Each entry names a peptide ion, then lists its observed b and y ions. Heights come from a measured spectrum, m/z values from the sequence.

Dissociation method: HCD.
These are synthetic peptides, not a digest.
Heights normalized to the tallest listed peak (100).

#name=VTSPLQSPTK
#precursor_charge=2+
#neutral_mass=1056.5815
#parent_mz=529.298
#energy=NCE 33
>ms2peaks
	mz:147.113 int:13 y1
	mz:201.123 int:41 b2
	mz:248.160 int:4 y2
	mz:337.198 int:3 y6^2
	mz:345.213 int:25 y3
	mz:385.208 int:3 b4
	mz:385.724 int:100 y7^2
	mz:429.240 int:36 y8^2
	mz:432.245 int:32 y4
	mz:560.304 int:34 y5
	mz:673.388 int:30 y6
	mz:770.441 int:94 y7
	mz:857.473 int:95 y8
	mz:958.520 int:25 y9

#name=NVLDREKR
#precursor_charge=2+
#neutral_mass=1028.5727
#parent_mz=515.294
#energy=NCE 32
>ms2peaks
	mz:175.119 int:84 y1
	mz:214.119 int:24 b2
	mz:294.682 int:91 y4^2
	mz:303.214 int:100 y2
	mz:327.203 int:2 b3
	mz:352.196 int:2 y5^2
	mz:408.738 int:4 y6^2
	mz:432.257 int:5 y3
	mz:442.230 int:2 b4
	mz:458.272 int:5 y7^2
	mz:588.358 int:4 y4
	mz:598.331 int:8 b5
	mz:703.385 int:3 y5
	mz:727.373 int:67 b6
	mz:816.469 int:7 y6
	mz:855.468 int:64 b7

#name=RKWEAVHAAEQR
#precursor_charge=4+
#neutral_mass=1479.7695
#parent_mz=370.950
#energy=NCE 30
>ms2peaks
	mz:175.119 int:49 y1
	mz:236.145 int:5 b3^2
	mz:285.203 int:11 b2
	mz:303.178 int:87 y2
	mz:326.847 int:4 b8^3
	mz:336.185 int:6 b5^2
	mz:356.180 int:45 y6^2
	mz:385.719 int:16 b6^2
	mz:405.714 int:7 y7^2
	mz:432.220 int:61 y3
	mz:441.233 int:12 y8^2
	mz:454.248 int:53 b7^2
	mz:489.767 int:8 b8^2
	mz:503.257 int:100 y4
	mz:505.754 int:7 y9^2
	mz:574.294 int:69 y5
	mz:600.325 int:4 b4
	mz:671.362 int:14 b5
	mz:711.353 int:18 y6
	mz:770.431 int:16 b6

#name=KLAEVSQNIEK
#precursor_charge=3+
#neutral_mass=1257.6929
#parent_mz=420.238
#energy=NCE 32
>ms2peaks
	mz:147.113 int:61 y1
	mz:221.637 int:2 b4^2
	mz:242.186 int:10 b2
	mz:276.155 int:57 y2
	mz:313.223 int:19 b3
	mz:314.687 int:2 b6^2
	mz:389.239 int:31 y3
	mz:442.266 int:100 b4
	mz:503.282 int:64 y4
	mz:541.334 int:59 b5
	mz:628.366 int:10 b6
	mz:631.341 int:27 y5
	mz:718.373 int:50 y6
	mz:756.425 int:6 b7
	mz:817.441 int:3 y7
	mz:870.468 int:10 b8

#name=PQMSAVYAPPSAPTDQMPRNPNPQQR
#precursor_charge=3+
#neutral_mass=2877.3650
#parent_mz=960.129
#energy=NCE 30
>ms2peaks
	mz:175.119 int:4 y1
	mz:226.119 int:32 b2
	mz:357.159 int:12 b3
	mz:444.191 int:7 b4
	mz:515.228 int:10 b5
	mz:614.297 int:12 b6
	mz:683.344 int:18 y11^2
	mz:739.385 int:1 y6
	mz:777.360 int:5 b7
	mz:839.908 int:4 y14^2
	mz:848.397 int:12 b8
	mz:918.942 int:5 y16^2
	mz:945.450 int:1 b9
	mz:967.469 int:10 y17^2
	mz:1015.995 int:100 y18^2
	mz:1051.513 int:34 y19^2
	mz:1133.045 int:37 y20^2
	mz:1182.579 int:12 y21^2
	mz:1218.098 int:5 y22^2
	mz:1261.614 int:11 y23^2
	mz:1327.134 int:7 y24^2
	mz:1365.680 int:4 y11

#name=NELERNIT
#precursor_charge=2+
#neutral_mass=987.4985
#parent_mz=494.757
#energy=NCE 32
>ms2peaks
	mz:120.066 int:18 y1
	mz:244.093 int:31 b2
	mz:357.177 int:10 b3
	mz:437.735 int:4 y7^2
	mz:503.294 int:14 y4
	mz:632.336 int:53 y5
	mz:642.321 int:8 b5
	mz:745.420 int:100 y6
	mz:756.363 int:41 b6
	mz:869.448 int:5 b7
	mz:874.463 int:14 y7

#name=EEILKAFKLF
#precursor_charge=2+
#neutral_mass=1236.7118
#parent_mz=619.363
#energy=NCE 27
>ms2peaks
	mz:166.086 int:28 y1
	mz:259.092 int:85 b2
	mz:279.170 int:67 y2
	mz:372.177 int:57 b3
	mz:377.237 int:7 y6^2
	mz:407.265 int:18 y3
	mz:433.779 int:8 y7^2
	mz:480.282 int:9 b8^2
	mz:485.261 int:16 b4
	mz:490.321 int:44 y8^2
	mz:536.824 int:100 b9^2
	mz:554.334 int:17 y4
	mz:554.842 int:13 y9^2
	mz:613.356 int:6 b5
	mz:625.371 int:32 y5
	mz:684.393 int:24 b6
	mz:753.466 int:67 y6
	mz:831.461 int:32 b7
	mz:866.550 int:58 y7
	mz:959.556 int:45 b8
	mz:979.634 int:30 y8
	mz:1072.640 int:9 b9
	mz:1108.677 int:2 y9

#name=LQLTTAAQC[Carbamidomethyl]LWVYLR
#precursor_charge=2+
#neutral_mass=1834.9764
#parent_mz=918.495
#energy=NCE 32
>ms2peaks
	mz:175.119 int:12 y1
	mz:242.150 int:100 b2
	mz:288.203 int:13 y2
	mz:355.234 int:17 b3
	mz:451.266 int:38 y3
	mz:456.282 int:5 b4
	mz:550.335 int:21 y4
	mz:569.297 int:4 y8^2
	mz:628.366 int:4 b6
	mz:699.404 int:1 b7
	mz:736.414 int:23 y5
	mz:849.498 int:15 y6
	mz:987.493 int:3 b9
	mz:1009.529 int:36 y7
	mz:1137.587 int:37 y8
	mz:1208.625 int:65 y9
	mz:1279.662 int:41 y10
	mz:1380.709 int:34 y11
	mz:1481.757 int:31 y12
	mz:1594.841 int:18 y13

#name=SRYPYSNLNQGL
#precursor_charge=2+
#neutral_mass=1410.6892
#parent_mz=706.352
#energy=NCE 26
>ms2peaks
	mz:132.102 int:14 y1
	mz:189.123 int:21 y2
	mz:244.140 int:25 b2
	mz:317.182 int:31 y3
	mz:407.204 int:43 b3
	mz:431.225 int:22 y4
	mz:434.701 int:9 b7^2
	mz:491.243 int:24 b8^2
	mz:504.257 int:5 b4
	mz:544.309 int:7 y5
	mz:548.265 int:36 b9^2
	mz:612.294 int:93 b10^2
	mz:640.805 int:57 b11^2
	mz:658.352 int:4 y6
	mz:667.320 int:56 b5
	mz:745.384 int:6 y7
	mz:754.352 int:26 b6
	mz:868.395 int:65 b7
	mz:981.479 int:100 b8
	mz:1005.500 int:14 y9
	mz:1095.522 int:90 b9
	mz:1168.563 int:8 y10
	mz:1223.580 int:21 b10
	mz:1280.602 int:9 b11

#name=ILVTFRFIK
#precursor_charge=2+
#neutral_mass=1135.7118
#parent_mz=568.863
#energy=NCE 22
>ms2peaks
	mz:147.113 int:30 y1
	mz:227.175 int:90 b2
	mz:260.197 int:8 y2
	mz:326.244 int:22 b3
	mz:406.245 int:8 y6^2
	mz:427.292 int:5 b4
	mz:455.779 int:87 y7^2
	mz:512.321 int:45 y8^2
	mz:563.366 int:7 y4
	mz:710.435 int:21 y5
	mz:811.482 int:69 y6
	mz:877.529 int:11 b7
	mz:910.551 int:100 y7
	mz:990.614 int:42 b8
	mz:1023.635 int:6 y8

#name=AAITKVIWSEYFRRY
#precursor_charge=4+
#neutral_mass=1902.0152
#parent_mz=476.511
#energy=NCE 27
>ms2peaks
	mz:143.081 int:15 b2
	mz:182.081 int:3 y1
	mz:256.166 int:1 b3
	mz:357.213 int:1 b4
	mz:402.711 int:3 y5^2
	mz:467.233 int:2 y6^2
	mz:510.749 int:14 y7^2
	mz:516.277 int:15 y11^3
	mz:549.960 int:39 y12^3
	mz:584.377 int:6 b6
	mz:587.654 int:100 y13^3
	mz:603.788 int:30 y8^2
	mz:611.333 int:54 y14^3
	mz:660.330 int:23 y9^2
	mz:697.461 int:2 b7
	mz:709.864 int:36 y10^2
	mz:773.912 int:18 y11^2
	mz:824.436 int:16 y12^2

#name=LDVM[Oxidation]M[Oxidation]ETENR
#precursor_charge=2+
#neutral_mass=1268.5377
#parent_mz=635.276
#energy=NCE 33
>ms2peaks
	mz:175.119 int:18 y1
	mz:229.118 int:72 b2
	mz:289.162 int:51 y2
	mz:328.187 int:32 b3
	mz:398.169 int:8 y6^2
	mz:418.204 int:28 y3
	mz:471.686 int:78 y7^2
	mz:475.222 int:19 b4
	mz:519.252 int:78 y4
	mz:521.221 int:42 y8^2
	mz:578.734 int:5 y9^2
	mz:622.258 int:3 b5
	mz:648.295 int:81 y5
	mz:751.300 int:2 b6
	mz:795.330 int:100 y6
	mz:852.348 int:2 b7
	mz:942.366 int:56 y7
	mz:1041.434 int:12 y8
	mz:1156.461 int:15 y9

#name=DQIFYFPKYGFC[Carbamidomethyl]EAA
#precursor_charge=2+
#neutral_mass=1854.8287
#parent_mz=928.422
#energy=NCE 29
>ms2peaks
	mz:161.092 int:4 y2
	mz:244.093 int:100 b2
	mz:290.135 int:1 y3
	mz:357.177 int:56 b3
	mz:450.165 int:3 y4
	mz:504.245 int:19 b4
	mz:667.309 int:10 b5
	mz:814.377 int:5 b6
	mz:817.319 int:4 y7
	mz:945.413 int:4 y8
	mz:1042.466 int:47 y9
	mz:1189.535 int:20 y10
	mz:1202.588 int:1 b9
	mz:1352.598 int:10 y11
	mz:1499.666 int:5 y12